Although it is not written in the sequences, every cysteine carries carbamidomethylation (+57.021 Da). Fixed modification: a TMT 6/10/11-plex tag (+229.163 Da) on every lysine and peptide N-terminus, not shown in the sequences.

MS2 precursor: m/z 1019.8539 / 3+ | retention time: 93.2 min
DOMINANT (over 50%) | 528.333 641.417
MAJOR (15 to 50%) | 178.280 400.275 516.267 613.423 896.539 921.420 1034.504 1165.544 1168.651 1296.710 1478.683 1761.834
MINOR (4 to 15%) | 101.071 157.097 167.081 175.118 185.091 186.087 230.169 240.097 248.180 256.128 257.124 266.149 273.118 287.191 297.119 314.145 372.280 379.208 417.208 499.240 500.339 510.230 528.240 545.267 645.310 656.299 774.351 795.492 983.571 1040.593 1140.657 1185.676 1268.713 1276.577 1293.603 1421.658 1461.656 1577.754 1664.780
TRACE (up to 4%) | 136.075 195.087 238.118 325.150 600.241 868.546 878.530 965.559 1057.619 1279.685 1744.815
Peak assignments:
  175.118 y_1
  379.208 y_3
  516.267 y_4
  645.310 y_5
  774.351 y_6
  921.420 y_7
  1034.504 y_8
  1165.544 y_9
  1293.603 y_10
  1421.658 y_11
  1478.683 y_12
  1577.754 y_13
  1664.780 y_14
  1761.834 y_15
  287.191 b_1
  400.275 b_2
  528.333 b_3
  641.417 b_4
  795.492 b_6
  896.539 b_7
  983.571 b_8
  1040.593 b_9
  1168.651 b_10
  1296.710 b_11
  499.240 y_4-NH3
  1276.577 y_10-NH3
  1461.656 y_12-NH3
  1744.815 y_15-NH3
  878.530 b_7-H2O
  965.559 b_8-H2O
  1279.685 b_11-NH3
  372.280 a_2
  500.339 a_3
  613.423 a_4
  868.546 a_7
  1140.657 a_10
  1268.713 a_11
  157.097 int. VG
  167.081 int. PS-H2O
  185.091 int. PS
  186.087 int. GQ
  195.087 int. HG
  238.118 int. PGT-H2O
  256.128 int. PGT
  257.124 int. QQ
  273.118 int. SGQ
  314.145 int. GQQ
  528.240 int. PGTSGQ
  101.071 imm(Q)
  230.169 tag ion
Assignment: GIQLPGTSGQQPSVGQQMIFEEHGFR (confidence 0.99)
Modified residues: only the fixed ones; Molecular formula: C131[13C]4H210N37[15N]O41S; Calculated mass: 3056.5341 Da; Explained intensity: 89%; Backbone bonds with an ion: 23 of 25; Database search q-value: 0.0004; Order not fixed by the main ion series: P5-G6, G24-F25

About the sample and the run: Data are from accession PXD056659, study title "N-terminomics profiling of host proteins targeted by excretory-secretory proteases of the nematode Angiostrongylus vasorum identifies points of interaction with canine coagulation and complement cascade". The study covers Canis lupus familiaris and Angiostrongylus vasorum. Experimental condition: material: serum; health: healthy; tmt channels: Angiostrongylus vasorum ESP-treated and PBS control, 5 dogs each; extract: post-polymer N-terminal peptides (TAILS). Protease: trypsin. Peptides were fragmented with HCD and the spectra were recorded on Orbitrap Fusion Lumos.